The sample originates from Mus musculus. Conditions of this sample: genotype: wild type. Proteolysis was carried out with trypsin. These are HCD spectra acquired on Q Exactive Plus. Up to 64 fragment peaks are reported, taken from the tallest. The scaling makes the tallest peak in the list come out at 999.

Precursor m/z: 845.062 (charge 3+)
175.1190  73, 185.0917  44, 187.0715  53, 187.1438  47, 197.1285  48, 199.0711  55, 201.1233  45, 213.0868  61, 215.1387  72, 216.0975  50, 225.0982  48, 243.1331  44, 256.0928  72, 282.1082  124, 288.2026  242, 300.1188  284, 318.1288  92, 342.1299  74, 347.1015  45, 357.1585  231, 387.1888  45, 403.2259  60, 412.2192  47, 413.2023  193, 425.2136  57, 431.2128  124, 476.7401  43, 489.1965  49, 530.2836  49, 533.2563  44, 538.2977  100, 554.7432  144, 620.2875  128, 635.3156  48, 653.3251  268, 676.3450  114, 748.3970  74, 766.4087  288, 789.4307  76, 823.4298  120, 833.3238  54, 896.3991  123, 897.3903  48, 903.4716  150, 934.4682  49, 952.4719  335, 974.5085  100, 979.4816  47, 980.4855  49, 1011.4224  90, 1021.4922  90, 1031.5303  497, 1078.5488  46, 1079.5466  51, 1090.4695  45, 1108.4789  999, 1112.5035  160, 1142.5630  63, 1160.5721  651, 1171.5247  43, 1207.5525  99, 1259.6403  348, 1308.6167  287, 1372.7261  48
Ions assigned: 533.2563 = y4; 620.2875 = y5; 896.3991 = y7; 1011.4224 = y8; 1108.4789 = y9; 554.7432 = y9++; 1207.5525 = y10; 225.0982 = b2; 425.2136 = b4; 538.2977 = b5; 653.3251 = b6; 766.4087 = b7; 823.4298 = b8; 412.2192 = b8++; 952.4719 = b9; 476.7401 = b9++; 1112.5035 = b10; 387.1888 = y3-H2O; 1090.4695 = y9-H2O; 635.3156 = b6-H2O; 748.3970 = b7-H2O; 934.4682 = b9-H2O; 185.0917 = int(PD-CO); 187.0715 = int(GE); 187.1438 = int(LT-CO); 197.1285 = int(VP); 201.1233 = int(TV); 213.0868 = int(PD); 215.1387 = int(LT); 216.0975 = int(SQ); 342.1299 = int(PDE); 347.1015 = int(GEC[Carbamidomethyl]); 413.2023 = int(TVPD); 489.1965 = int(PDEF)
Putative IDs:
#1 HSTVLDIGEC[Carbamidomethyl]LTVPDEFSQEEK [99%]
Modified residues: carbamidomethylation on C10
Elemental formula: C108H169N27O41S
Calculated monoisotopic mass: 2532.1690 Da
Cleavages seen: 14 of 21
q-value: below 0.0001
From protein: Mitochondrial adenyl nucleotide antiporter SLC25A23 (Slc25a23, Q6GQS1)
Protein positions: 158-179
Species: Mus musculus